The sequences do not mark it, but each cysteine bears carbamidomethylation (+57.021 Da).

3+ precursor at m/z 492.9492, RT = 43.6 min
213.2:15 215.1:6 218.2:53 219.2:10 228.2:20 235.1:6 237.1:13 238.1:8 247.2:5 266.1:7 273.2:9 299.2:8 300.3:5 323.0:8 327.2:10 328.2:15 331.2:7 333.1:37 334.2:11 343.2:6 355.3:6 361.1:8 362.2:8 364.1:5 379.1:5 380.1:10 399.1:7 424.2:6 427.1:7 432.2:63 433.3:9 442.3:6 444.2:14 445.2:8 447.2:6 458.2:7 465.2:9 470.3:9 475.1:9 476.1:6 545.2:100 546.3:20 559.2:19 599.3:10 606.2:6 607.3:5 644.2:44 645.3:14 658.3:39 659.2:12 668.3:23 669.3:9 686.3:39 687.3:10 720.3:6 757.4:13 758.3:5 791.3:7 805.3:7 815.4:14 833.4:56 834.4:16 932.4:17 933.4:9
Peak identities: 218.2 = y2; 333.1 = y3; 432.2 = y4; 545.2 = y5; 273.2 = y5^2; 644.2 = y6; 791.3 = y7; 355.3 = b3; 470.3 = b4; 599.3 = b5; 686.3 = b6; 833.4 = b7; 932.4 = b8; 668.3 = b6-H2O; 815.4 = b7-H2O; 327.2 = a3; 442.3 = a4; 433.3 = y4 isotope; 546.3 = y5 isotope; 645.3 = y6 isotope; 669.3 = b6-H2O isotope; 687.3 = b6 isotope; 834.4 = b7 isotope; 933.4 = b8 isotope
Hits: {"KLLDESFVIVDAK": 0.99}
Molecular formula: C68H113N15O21; Calculated monoisotopic mass: 1475.8235 Da; Mass error: +1.5 ppm; Explained intensity: 61%; Cleavages seen: 9 of 12; Protein: N-acetyl-gamma-glutamyl-phosphate reductase (argC, P23715); Observed mass: 1475.826 Da; Residues whose order the peaks leave open: K1-L3, A12-K13

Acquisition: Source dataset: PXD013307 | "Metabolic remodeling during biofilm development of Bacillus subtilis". The sample analysed here came from Bacillus subtilis subsp. subtilis NCIB 3610 = ATCC 6051 = DSM 10. The protein sample was treated with trypsin for digestion. Fragmentation mode: HCD. Fragment m/z values are accurate only to about 0.5.